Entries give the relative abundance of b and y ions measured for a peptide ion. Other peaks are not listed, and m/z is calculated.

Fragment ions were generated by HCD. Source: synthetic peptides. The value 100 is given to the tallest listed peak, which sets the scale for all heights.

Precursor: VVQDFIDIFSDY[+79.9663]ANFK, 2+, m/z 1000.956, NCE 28
147.113: 5 (y_1)
199.144: 19 (b_2)
294.181: 8 (y_2)
327.203: 18 (b_3)
442.230: 31 (b_4)
479.261: 16 (y_4)
589.298: 26 (b_5)
702.382: 10 (b_6)
722.291: 18 (y_5)
817.409: 18 (b_7)
837.318: 14 (y_6)
901.887: 2 (y_14^2+)
924.350: 64 (y_7)
930.493: 4 (b_8)
1071.418: 100 (y_8)
1077.562: 1 (b_9)
1184.502: 33 (y_9)
1299.529: 87 (y_10)
1412.613: 40 (y_11)
1559.682: 14 (y_12)
1674.709: 14 (y_13)

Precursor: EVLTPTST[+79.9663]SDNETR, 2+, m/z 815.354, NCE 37
175.119: 17 (y_1)
229.118: 100 (b_2)
276.167: 39 (y_2)
342.202: 24 (b_3)
443.250: 11 (b_4)
519.252: 51 (y_4)
594.232: 28 (y_10^2+)
634.279: 14 (y_5)
721.311: 47 (y_6)
989.357: 8 (y_8)
1187.458: 31 (y_10)

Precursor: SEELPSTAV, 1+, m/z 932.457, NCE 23
346.124: 8 (b_3)
459.209: 8 (b_4)
474.256: 100 (y_5)
556.261: 4 (b_5)
587.340: 10 (y_6)
643.293: 4 (b_6)
716.383: 3 (y_7)
744.341: 13 (b_7)
815.378: 19 (b_8)

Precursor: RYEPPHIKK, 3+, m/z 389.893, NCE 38
147.113: 28 (y_1)
275.208: 11 (y_2)
320.172: 34 (b_2)
388.292: 5 (y_3)
390.693: 4 (b_6^2+)
449.214: 100 (b_3)
525.351: 4 (y_4)
546.267: 34 (b_4)
622.404: 3 (y_5)
643.320: 4 (b_5)
719.456: 3 (y_6)
780.379: 5 (b_6)